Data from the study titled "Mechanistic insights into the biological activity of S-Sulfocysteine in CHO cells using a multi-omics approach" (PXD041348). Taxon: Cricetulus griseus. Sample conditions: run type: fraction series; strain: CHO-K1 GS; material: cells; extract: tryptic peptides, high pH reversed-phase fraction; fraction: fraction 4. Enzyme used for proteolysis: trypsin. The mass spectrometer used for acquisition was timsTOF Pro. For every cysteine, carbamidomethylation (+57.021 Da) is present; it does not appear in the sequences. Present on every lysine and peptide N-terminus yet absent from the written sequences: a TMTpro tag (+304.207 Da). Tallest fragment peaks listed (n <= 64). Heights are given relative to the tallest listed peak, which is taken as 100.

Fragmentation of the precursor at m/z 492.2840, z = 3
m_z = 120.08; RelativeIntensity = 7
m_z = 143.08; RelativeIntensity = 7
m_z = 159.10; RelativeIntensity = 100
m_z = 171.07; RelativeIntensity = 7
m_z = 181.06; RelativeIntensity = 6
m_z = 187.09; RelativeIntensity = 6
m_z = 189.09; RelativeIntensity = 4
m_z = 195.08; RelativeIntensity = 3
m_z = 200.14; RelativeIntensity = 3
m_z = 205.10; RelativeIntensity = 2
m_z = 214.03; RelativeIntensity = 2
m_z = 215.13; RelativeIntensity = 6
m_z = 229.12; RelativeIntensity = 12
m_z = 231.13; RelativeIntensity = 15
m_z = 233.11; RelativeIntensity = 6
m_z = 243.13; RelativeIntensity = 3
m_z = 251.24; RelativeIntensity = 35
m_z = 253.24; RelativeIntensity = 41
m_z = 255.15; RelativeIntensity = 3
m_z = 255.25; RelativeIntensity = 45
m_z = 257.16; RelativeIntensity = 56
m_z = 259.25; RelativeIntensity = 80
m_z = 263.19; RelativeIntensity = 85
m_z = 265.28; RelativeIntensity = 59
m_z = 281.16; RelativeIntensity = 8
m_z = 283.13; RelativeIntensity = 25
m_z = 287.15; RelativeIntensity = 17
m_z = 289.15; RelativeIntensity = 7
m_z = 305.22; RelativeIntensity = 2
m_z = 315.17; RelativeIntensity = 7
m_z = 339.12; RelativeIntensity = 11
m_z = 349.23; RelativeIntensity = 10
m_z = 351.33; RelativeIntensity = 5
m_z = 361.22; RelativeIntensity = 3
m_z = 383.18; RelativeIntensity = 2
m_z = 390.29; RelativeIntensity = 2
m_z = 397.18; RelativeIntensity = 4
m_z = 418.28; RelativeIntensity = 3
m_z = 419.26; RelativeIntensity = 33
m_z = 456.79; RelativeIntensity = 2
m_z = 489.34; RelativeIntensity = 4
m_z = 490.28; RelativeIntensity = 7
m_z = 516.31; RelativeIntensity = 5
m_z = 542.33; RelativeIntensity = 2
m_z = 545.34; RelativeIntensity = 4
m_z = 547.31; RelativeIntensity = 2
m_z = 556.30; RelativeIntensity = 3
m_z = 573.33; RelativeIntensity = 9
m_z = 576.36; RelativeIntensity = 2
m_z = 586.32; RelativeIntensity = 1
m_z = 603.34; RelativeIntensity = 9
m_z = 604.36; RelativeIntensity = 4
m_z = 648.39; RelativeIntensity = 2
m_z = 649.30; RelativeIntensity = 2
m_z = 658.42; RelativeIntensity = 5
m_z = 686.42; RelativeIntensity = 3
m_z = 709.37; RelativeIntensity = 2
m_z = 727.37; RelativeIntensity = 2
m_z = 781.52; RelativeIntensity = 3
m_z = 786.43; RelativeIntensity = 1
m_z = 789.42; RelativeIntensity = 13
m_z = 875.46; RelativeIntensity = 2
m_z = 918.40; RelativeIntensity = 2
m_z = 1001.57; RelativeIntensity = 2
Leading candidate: NPGLWLESVR - very strong, 99%
PTMs: only the fixed ones; Formula: C61[13C]7H108N16[15N]2O18; Error: +2.5 ppm; Share of listed intensity explained: 17%; Backbone bonds with an ion: 6 of 9; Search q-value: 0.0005; Residues the ladder does not order: L6-E7, S8-R10
Marked peaks:
- 257.16: y2-NH3
- 361.22: y3
- 419.26: b1
- 516.31: b2
- 545.34: a3
- 556.30: b3-NH3
- 573.33: b3
- 586.32: y5-NH3
- 603.34: y5
- 658.42: a4
- 686.42: b4
- 789.42: y6